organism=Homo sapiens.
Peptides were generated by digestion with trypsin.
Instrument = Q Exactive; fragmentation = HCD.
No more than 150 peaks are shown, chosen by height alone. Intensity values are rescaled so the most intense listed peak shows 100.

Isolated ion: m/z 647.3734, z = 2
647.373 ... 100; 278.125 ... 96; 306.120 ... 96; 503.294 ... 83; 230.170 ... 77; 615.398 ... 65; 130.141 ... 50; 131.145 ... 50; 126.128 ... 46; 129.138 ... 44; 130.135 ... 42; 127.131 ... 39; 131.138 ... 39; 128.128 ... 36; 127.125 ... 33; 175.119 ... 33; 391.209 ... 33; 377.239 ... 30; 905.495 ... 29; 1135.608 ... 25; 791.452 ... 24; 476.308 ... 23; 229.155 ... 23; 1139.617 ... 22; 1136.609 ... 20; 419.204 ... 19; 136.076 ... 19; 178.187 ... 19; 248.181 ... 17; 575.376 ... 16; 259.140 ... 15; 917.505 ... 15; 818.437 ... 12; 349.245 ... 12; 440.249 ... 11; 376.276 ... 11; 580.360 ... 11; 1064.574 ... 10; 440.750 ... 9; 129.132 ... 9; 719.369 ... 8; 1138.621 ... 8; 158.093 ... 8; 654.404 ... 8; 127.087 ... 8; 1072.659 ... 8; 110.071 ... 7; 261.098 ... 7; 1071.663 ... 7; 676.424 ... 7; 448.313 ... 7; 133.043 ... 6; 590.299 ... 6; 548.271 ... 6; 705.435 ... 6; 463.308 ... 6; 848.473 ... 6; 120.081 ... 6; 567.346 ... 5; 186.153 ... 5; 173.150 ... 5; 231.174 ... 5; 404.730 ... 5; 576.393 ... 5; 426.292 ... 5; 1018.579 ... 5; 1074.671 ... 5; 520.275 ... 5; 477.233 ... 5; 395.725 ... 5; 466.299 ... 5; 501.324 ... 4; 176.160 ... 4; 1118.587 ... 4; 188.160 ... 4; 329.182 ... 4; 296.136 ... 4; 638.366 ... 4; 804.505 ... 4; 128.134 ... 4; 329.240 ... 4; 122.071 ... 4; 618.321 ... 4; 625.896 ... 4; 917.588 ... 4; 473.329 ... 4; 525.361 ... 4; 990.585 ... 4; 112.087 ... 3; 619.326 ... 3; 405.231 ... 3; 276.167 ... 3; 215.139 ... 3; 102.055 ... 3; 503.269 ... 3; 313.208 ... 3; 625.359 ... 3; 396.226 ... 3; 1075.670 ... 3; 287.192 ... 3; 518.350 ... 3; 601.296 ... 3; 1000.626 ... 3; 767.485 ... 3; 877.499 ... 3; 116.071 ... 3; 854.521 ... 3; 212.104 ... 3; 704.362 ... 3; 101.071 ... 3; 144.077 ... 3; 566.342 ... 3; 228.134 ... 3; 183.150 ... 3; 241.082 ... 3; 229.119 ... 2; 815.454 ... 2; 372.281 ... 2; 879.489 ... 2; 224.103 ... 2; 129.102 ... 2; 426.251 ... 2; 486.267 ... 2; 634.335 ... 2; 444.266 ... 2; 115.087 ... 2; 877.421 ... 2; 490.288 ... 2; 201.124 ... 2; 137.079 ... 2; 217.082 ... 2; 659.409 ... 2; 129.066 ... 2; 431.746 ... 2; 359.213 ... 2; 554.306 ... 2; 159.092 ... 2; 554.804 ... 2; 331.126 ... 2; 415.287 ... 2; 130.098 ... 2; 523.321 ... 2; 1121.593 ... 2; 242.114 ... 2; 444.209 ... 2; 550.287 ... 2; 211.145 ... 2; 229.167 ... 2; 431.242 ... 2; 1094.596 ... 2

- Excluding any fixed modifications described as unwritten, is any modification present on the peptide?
  Yes. On the peptide: a TMT 6/10/11-plex tag on the N-terminus.

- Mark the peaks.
  175.119 y1 +R, 276.167 y2 +T, 503.294 y5 +GGI, 618.321 y6 +D, 719.369 y7 +T, 818.437 y8 +V, 917.505 y9 +V, 377.239 b1 +[TMT6plex]-F, 476.308 b2 +V, 575.376 b3 +V, 676.424 b4 +T, 791.452 b5 +D, 848.473 b6 +G, 905.495 b7 +G, 1018.579 b8 +I, 158.093 y1-NH3, 259.140 y2-NH3, 486.267 y5-NH3, 601.296 y6-NH3, 349.245 a1, 448.313 a2, 877.499 a7, 990.585 a8, 638.366 p-H2O++, 647.373 p++, 228.134 int(GGI), 329.182 int(GGIT), 331.126 int(TDGG), 112.087 R-NH3 immonium, 120.081 F immonium, 230.170 tag ion, 126.128 tag reporter, 127.125 tag reporter, 127.131 tag reporter, 128.128 tag reporter, 128.134 tag reporter, 129.132 tag reporter, 129.138 tag reporter, 130.135 tag reporter, 130.141 tag reporter, 131.138 tag reporter, 131.145 tag reporter, 231.174 tag ion 13C

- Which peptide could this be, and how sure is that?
  1. [TMT6plex]-FVVTDGGITR (prob. 99%)

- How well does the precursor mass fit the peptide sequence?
  +2.4 ppm, based on a calculated m/z of 647.3718.